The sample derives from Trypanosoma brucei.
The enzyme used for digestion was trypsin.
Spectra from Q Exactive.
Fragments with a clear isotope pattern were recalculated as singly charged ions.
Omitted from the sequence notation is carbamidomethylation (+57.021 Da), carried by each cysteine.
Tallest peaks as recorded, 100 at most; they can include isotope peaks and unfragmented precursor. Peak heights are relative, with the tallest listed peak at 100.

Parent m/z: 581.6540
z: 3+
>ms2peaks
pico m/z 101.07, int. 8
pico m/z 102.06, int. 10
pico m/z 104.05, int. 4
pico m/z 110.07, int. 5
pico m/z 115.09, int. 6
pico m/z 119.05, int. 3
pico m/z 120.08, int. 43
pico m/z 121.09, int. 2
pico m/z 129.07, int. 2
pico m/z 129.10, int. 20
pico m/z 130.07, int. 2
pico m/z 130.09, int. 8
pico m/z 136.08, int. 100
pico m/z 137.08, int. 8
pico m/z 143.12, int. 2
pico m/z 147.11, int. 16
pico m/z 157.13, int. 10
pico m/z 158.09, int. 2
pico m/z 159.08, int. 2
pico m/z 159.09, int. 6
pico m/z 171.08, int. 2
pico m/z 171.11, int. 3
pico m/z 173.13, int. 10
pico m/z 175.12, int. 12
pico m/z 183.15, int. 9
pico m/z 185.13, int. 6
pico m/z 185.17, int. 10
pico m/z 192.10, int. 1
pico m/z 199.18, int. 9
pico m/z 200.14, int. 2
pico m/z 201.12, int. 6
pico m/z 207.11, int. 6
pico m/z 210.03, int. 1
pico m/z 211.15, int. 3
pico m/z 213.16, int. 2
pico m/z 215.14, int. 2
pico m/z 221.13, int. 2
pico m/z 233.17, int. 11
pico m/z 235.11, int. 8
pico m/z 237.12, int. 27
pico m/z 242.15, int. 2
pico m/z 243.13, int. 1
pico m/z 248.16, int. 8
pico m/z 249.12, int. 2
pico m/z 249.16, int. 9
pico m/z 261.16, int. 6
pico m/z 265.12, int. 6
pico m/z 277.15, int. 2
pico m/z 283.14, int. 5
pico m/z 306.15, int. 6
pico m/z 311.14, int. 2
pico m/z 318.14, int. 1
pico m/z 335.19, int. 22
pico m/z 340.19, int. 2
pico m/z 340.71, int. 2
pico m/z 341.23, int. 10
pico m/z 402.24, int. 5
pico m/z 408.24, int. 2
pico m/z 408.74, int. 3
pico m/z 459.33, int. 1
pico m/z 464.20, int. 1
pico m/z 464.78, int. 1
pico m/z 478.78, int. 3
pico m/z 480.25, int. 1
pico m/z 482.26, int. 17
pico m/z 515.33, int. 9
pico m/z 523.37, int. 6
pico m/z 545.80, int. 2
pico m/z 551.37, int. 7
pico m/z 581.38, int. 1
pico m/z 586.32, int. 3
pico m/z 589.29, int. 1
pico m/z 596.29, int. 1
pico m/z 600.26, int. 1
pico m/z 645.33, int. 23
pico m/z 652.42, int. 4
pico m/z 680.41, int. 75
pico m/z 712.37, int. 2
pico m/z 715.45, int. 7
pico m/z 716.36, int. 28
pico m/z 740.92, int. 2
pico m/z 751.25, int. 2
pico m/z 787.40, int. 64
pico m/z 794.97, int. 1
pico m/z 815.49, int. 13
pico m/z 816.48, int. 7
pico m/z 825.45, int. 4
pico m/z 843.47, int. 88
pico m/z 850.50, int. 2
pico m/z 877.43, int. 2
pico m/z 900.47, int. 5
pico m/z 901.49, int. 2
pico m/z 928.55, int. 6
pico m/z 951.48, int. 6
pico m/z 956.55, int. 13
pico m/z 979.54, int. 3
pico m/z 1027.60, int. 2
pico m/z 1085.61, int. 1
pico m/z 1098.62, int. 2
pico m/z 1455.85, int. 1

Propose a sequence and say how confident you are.
ALRPIEYLAAYFSTK
Estimated confidence: 0.99
Alternative assignments: nothing close

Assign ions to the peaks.
102.06 -> imm. E | 120.08 -> imm. F | 121.09 -> imm. F isotope | 129.10 -> y1-18 | 130.09 -> y1-17 | 136.08 -> imm. Y | 137.08 -> imm. Y isotope | 147.11 -> y1 | 157.13 -> a2 | 159.09 -> y3-18^2 | 183.15 -> internal-PI-28 | 185.13 -> b2 | 207.11 -> internal-AY-28 | 211.15 -> internal-PI | 215.14 -> internal-IE-28 | 235.11 -> internal-AY | 243.13 -> internal-IE | 248.16 -> y2 | 249.16 -> internal-YL-28 | 277.15 -> internal-YL | 283.14 -> internal-YF-28 | 306.15 -> internal-AAY | 311.14 -> internal-YF | 335.19 -> y3 | 340.19 -> internal-PIE | 340.71 -> b6^2 | 341.23 -> b3 | 478.78 -> b8^2 | 482.26 -> y4 | 523.37 -> a5 | 551.37 -> b5 | 645.33 -> y5 | 652.42 -> a6 | 680.41 -> b6 | 716.36 -> y6 | 787.40 -> y7 | 825.45 -> b7-18 | 843.47 -> b7 | 900.47 -> y8 | 956.55 -> b8 | 1027.60 -> b9 | 1098.62 -> b10

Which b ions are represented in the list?
b2, b3, b5, b6, b7, b8, b9 and b10.

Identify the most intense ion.
m/z 136.08, ion imm. Y, the immonium ion of tyrosine.